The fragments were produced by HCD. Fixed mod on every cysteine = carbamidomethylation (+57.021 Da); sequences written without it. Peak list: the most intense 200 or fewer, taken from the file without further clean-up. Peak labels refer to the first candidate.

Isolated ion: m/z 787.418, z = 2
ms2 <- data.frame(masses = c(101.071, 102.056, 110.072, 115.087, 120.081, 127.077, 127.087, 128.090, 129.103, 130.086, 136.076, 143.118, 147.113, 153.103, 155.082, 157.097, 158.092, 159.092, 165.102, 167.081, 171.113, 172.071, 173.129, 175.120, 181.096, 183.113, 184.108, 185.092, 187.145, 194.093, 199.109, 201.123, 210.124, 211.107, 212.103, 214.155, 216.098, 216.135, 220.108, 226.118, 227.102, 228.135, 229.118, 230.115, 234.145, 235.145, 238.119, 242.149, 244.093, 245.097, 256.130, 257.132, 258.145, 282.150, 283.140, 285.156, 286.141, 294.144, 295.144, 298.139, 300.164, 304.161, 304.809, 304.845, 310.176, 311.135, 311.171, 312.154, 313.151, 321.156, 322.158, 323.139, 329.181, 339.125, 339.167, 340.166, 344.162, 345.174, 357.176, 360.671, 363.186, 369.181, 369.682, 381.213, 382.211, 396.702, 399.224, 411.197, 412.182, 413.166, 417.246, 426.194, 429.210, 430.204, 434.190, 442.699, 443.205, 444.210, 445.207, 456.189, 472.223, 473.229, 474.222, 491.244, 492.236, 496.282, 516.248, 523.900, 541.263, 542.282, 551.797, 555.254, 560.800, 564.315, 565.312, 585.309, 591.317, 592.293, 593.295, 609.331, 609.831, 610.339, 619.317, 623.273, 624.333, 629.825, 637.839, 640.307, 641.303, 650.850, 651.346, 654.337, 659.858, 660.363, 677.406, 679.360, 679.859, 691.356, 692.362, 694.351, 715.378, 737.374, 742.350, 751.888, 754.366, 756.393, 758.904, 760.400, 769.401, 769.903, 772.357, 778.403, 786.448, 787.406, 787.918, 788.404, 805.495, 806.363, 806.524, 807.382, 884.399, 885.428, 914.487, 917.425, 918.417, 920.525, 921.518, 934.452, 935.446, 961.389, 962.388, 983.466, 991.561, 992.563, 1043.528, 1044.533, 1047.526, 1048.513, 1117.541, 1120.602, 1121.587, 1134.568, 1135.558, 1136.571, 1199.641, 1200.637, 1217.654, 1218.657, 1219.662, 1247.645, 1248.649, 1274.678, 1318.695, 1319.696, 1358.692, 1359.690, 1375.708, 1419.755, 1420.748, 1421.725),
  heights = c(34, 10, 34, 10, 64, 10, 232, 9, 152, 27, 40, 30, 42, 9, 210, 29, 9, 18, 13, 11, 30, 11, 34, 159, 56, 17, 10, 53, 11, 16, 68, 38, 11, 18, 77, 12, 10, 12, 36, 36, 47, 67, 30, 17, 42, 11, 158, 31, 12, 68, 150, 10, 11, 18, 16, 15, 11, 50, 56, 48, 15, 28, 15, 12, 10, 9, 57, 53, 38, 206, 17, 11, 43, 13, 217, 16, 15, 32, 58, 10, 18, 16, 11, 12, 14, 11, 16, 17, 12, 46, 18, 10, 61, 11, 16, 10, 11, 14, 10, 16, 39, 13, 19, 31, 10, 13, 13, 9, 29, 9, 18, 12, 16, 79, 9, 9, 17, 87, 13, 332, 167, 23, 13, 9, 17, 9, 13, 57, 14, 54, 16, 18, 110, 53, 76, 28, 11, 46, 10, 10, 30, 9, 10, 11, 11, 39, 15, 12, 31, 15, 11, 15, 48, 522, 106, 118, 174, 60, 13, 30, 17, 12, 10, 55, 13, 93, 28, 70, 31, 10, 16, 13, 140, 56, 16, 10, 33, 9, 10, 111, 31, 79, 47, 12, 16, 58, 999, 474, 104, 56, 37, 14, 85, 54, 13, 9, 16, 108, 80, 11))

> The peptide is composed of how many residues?
14 residues long.

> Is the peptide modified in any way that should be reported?
No reportable modification.

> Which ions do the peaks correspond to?
102.056 imm E | 120.081 imm F | 127.087 a2 | 128.090 a2 13C | 155.082 b2 | 158.092 y1-NH3 | 171.113 int(PT-CO) | 175.120 y1 | 181.096 int(PT-H2O) | 199.109 int(PT) | 227.102 int(PE) | 228.135 a3 | 238.119 b3-H2O | 256.130 b3 | 257.132 b3 13C | 298.139 int(PEA) | 304.161 y2 | 329.181 a4 | 339.167 b4-H2O | 357.176 b4 | 413.166 int(PEAD) | 417.246 y3 | 444.210 int(EADK) | 496.282 y8²⁺ | 541.263 int(PEADK) | 551.797 y9-H2O²⁺ | 560.800 y9²⁺ | 564.315 y4 | 609.331 y10²⁺ | 609.831 y10²⁺ 13C | 650.850 y11-H2O²⁺ | 651.346 y11-H2O²⁺ 13C | 659.858 y11²⁺ | 660.363 y11²⁺ 13C | 677.406 y5 | 691.356 b13-H2O²⁺ | 758.904 y13²⁺ | 778.403 p-H2O²⁺ | 805.495 y6 | 920.525 y7 | 991.561 y8 | 992.563 y8 13C | 1120.602 y9 | 1199.641 y10-H2O | 1200.637 y10-NH3 | 1217.654 y10 | 1218.657 y10 13C | 1219.662 y10 13C2 | 1318.695 y11 | 1319.696 y11 13C | 1419.755 y12 | 1420.748 y12 13C

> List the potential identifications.
GPTTPEADKIFLER, confident

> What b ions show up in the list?
b2, b3 and b4.